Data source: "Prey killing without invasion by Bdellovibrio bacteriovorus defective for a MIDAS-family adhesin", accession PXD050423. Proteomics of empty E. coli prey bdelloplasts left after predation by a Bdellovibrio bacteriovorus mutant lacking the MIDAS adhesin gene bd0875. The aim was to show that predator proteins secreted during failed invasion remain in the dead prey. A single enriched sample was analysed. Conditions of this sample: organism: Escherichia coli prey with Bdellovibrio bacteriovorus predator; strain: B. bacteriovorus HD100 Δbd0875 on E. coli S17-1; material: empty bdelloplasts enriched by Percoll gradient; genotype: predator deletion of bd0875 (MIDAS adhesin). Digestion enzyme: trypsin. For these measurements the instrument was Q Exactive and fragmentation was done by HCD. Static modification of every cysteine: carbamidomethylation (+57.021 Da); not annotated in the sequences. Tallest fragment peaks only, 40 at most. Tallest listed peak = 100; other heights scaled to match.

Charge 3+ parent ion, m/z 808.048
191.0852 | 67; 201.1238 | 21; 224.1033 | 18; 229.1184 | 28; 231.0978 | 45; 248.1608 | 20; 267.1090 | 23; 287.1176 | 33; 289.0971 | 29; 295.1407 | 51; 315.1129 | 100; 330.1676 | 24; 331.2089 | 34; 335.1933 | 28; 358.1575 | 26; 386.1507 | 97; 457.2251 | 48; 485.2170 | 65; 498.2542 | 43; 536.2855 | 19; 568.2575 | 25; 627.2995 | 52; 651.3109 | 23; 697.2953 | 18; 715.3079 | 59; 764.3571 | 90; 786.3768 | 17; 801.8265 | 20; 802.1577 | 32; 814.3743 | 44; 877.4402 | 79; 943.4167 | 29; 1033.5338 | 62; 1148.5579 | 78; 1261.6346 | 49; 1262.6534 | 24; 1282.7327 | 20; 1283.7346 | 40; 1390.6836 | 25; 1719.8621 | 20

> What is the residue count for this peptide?
The peptide is 22 residues long.

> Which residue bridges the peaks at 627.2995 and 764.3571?
The difference is 137.0576, which corresponds to histidine (H), residue mass 137.0589.

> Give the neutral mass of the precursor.
First m/z − 1.00728, then × 3: 2421.122 Da.

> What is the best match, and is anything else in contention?
SMPGCAVTEVEIDGVLHEYSTK, 0.99

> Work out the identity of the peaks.
* 191.0852 = a(2)
* 248.1608 = y(2)
* 289.0971 = int GCA
* 315.1129 = int PGC
* 330.1676 = int VTE
* 335.1933 = y(3)
* 386.1507 = int PGCA
* 485.2170 = int PGCAV
* 498.2542 = y(4)
* 627.2995 = y(5)
* 764.3571 = y(6)
* 877.4402 = y(7)
* 1033.5338 = y(9)
* 1148.5579 = y(10)
* 1261.6346 = y(11)
* 1390.6836 = y(12)
* 1719.8621 = y(15)

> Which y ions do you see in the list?
y2, y3, y4, y5, y6, y7, y9, y10, y11, y12 and y15.

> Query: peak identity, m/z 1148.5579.
What appears at m/z 1148.5579 is y(10), namely the last 10 residues (DGVLHEYSTK), charge 1+.

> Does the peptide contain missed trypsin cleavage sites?
Missed sites: 0.